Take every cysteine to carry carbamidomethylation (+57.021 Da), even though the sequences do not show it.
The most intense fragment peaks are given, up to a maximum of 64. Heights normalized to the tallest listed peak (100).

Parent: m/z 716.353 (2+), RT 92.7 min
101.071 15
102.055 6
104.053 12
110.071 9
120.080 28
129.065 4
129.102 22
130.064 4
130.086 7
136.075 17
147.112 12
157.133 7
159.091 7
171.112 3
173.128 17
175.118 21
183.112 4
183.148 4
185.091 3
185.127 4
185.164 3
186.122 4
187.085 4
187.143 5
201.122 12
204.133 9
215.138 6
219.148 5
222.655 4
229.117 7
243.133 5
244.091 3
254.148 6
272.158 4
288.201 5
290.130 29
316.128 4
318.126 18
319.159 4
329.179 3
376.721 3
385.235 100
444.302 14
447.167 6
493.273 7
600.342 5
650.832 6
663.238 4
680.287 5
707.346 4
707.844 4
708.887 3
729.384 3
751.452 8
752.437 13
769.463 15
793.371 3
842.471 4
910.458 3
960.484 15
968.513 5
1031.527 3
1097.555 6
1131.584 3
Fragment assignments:
102.055,imm E
104.053,imm M
159.091,imm W
175.118,y1
201.122,int LD-CO
229.117,int LD
288.201,y2
290.130,a2
316.128,int WE
318.126,b2
376.721,y6-NH3++
385.235,y6++
444.302,y3
447.167,b3
493.273,y8++
650.832,y10++
663.238,b5
707.346,precursor-H2O++
707.844,precursor-NH3++
751.452,y6-H2O
752.437,y6-NH3
769.463,y6
968.513,y8-NH3
1097.555,y9-NH3
Top hit: MWETDPLDRIR
Conf.: 0.99
Mods: none
Monoisotopic mass: 1430.6976 Da
Backbone bonds with an ion: 7 of 10
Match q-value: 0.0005
Protein: Scinderin like b (scinlb, A0A671XTT5)
Organism: Sparus aurata
Precursor neutral mass: 1430.691 Da
Residues the ladder does not order: T4-D5, P6-D8

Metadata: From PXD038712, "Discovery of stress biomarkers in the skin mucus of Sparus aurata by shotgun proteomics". Species of origin: Sparus aurata. The sample: material: skin mucus; treatment: hypoxia. The digesting enzyme was trypsin. Instrument for these spectra: Q Exactive.